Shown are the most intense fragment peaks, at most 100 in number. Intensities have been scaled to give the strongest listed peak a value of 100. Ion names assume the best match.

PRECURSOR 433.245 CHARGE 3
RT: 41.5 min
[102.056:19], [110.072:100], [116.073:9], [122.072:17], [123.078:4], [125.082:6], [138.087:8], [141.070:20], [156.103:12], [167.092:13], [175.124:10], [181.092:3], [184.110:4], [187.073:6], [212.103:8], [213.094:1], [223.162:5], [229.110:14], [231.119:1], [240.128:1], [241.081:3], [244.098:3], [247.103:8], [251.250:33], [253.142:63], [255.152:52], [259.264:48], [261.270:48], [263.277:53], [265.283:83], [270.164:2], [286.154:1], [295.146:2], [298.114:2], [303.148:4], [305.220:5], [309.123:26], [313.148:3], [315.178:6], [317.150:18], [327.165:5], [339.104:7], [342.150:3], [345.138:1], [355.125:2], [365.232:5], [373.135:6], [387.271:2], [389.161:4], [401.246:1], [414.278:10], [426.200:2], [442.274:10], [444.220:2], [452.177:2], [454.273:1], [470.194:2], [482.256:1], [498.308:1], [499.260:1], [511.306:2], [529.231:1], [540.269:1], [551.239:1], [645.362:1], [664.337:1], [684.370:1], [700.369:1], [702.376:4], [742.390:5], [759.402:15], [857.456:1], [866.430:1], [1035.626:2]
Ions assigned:
102.056,immonium E
110.072,immonium H
270.164,b2^2+
286.154,y8^3+
387.271,y3
414.278,a1
442.274,b1
498.308,y4-18
645.362,y5
684.370,y6-18
702.376,y6
759.402,y7
Best hit: [+304.2071]-HPGGEEVLR
Probability correct: 0.40
Other candidates: none found
Measured neutral mass: 1296.713 Da

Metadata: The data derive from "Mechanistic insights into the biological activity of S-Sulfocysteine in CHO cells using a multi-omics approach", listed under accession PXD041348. The sample was obtained from Cricetulus griseus. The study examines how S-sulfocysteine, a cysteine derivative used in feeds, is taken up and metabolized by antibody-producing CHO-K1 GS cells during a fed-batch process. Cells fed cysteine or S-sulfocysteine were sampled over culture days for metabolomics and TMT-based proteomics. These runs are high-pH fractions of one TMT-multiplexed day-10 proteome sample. Sample conditions: run type: fraction series; strain: CHO-K1 GS; material: cells; extract: tryptic peptides, high pH reversed-phase fraction; fraction: fraction 1. Proteolysis was carried out with trypsin. Recorded on timsTOF Pro.